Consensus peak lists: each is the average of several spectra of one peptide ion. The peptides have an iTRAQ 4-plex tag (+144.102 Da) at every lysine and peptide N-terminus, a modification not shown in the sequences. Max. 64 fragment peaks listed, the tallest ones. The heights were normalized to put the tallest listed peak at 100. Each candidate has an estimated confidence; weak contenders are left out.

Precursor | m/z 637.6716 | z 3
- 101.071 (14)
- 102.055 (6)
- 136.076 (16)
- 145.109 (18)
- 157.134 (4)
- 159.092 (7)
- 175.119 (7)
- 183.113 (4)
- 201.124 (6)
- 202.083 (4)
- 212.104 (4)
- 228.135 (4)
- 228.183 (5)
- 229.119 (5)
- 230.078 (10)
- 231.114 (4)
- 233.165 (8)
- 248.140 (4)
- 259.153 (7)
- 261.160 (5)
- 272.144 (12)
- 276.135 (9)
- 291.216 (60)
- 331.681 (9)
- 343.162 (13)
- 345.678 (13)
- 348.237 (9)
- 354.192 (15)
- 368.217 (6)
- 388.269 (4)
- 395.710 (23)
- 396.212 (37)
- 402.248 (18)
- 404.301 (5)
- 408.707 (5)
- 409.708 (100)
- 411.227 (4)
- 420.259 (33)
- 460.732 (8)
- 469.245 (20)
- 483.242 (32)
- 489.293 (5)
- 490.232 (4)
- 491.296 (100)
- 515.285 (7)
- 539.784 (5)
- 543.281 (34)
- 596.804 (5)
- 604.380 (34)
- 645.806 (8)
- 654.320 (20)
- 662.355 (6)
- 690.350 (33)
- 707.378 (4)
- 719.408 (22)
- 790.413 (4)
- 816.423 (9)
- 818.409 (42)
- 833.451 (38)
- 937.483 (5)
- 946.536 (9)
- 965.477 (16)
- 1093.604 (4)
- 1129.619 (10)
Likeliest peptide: NHFFQFLNDIAEK, probability 0.99
Calculated mass: 1909.9930 Da | Share of listed intensity explained: 83% | Bond coverage: 12 of 12 | From protein: Formate-nitrite transporter (PF3D7_0316600, O77389) | Position in protein: 164-176 | Protein's organism: Plasmodium falciparum | Stretches of unproven order: none
Marked peaks:
- 101.071 (14) = imm Q
- 102.055 (6) = imm E
- 136.076 (16) = unassigned
- 145.109 (18) = tag ion
- 157.134 (4) = unassigned
- 159.092 (7) = unassigned
- 175.119 (7) = unassigned
- 183.113 (4) = unassigned
- 201.124 (6) = int(DI-CO)
- 202.083 (4) = int(ND-CO)
- 212.104 (4) = unassigned
- 228.135 (4) = int(LN)
- 228.183 (5) = unassigned
- 229.119 (5) = int(DI)
- 230.078 (10) = int(ND)
- 231.114 (4) = unassigned
- 233.165 (8) = int(FL-CO)
- 248.140 (4) = int(FQ-CO)
- 259.153 (7) = b1
- 261.160 (5) = int(FL)
- 272.144 (12) = b3++
- 276.135 (9) = int(FQ)
- 291.216 (60) = y1
- 331.681 (9) = unassigned
- 343.162 (13) = int(LND)
- 345.678 (13) = b4++
- 348.237 (9) = unassigned
- 354.192 (15) = unassigned
- 368.217 (6) = a2
- 388.269 (4) = unassigned
- 395.710 (23) = unassigned
- 396.212 (37) = b2
- 402.248 (18) = y2-H2O
- 404.301 (5) = unassigned
- 408.707 (5) = unassigned
- 409.708 (100) = b5++
- 411.227 (4) = unassigned
- 420.259 (33) = y2
- 460.732 (8) = unassigned
- 469.245 (20) = unassigned
- 483.242 (32) = b6++
- 489.293 (5) = unassigned
- 490.232 (4) = int(FLND)
- 491.296 (100) = y3
- 515.285 (7) = a3
- 539.784 (5) = b7++
- 543.281 (34) = b3
- 596.804 (5) = b8++
- 604.380 (34) = y4
- 645.806 (8) = b9-NH3++
- 654.320 (20) = b9++
- 662.355 (6) = a4
- 690.350 (33) = b4
- 707.378 (4) = unassigned
- 719.408 (22) = y5
- 790.413 (4) = a5
- 816.423 (9) = y6-NH3
- 818.409 (42) = b5
- 833.451 (38) = y6
- 937.483 (5) = a6
- 946.536 (9) = y7
- 965.477 (16) = b6
- 1093.604 (4) = y8
- 1129.619 (10) = unassigned

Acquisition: Material from Plasmodium falciparum was analysed. The fragmentation method was HCD.